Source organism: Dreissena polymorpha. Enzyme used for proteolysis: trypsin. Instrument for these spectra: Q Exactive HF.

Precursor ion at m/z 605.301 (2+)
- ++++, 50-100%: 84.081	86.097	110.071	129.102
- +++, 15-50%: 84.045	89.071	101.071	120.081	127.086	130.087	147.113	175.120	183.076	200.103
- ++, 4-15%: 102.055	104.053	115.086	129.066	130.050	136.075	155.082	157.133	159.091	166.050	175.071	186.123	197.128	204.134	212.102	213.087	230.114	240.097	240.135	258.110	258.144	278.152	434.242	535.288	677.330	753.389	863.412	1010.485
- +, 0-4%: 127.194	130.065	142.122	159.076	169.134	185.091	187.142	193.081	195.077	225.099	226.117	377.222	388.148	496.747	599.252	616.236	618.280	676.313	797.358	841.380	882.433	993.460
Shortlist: {"AQQEFATGVMK": "confident"}
Monoisotopic mass: 1208.5860 Da
Share of listed intensity explained: 53%
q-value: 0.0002
Protein: Secretory carrier-associated membrane protein (DPMN_110234, A0A9D4KBR6)
Protein positions: 299-309
Taxon: Dreissena polymorpha
Measured neutral mass: 1208.587 Da
Order not fixed by the main ion series: A1-Q2, F5-A6
Peaks accounted for: {"84.045": "imm(E-H2O)", "84.081": "imm(K-NH3)", "101.071": "imm(Q)", "102.055": "imm(E)", "104.053": "imm(M)", "120.081": "imm(F)", "129.102": "y1-H2O", "130.087": "y1-NH3", "147.113": "y1", "183.076": "b2-NH3", "200.103": "b2", "212.102": "int. ATG-H2O", "230.114": "int. ATG", "240.135": "int. TGV-H2O", "258.144": "int. TGV", "278.152": "y2", "377.222": "y3", "434.242": "y4", "496.747": "y9-H2O++", "535.288": "y5", "753.389": "y7", "882.433": "y8", "993.460": "y9-NH3", "1010.485": "y9"}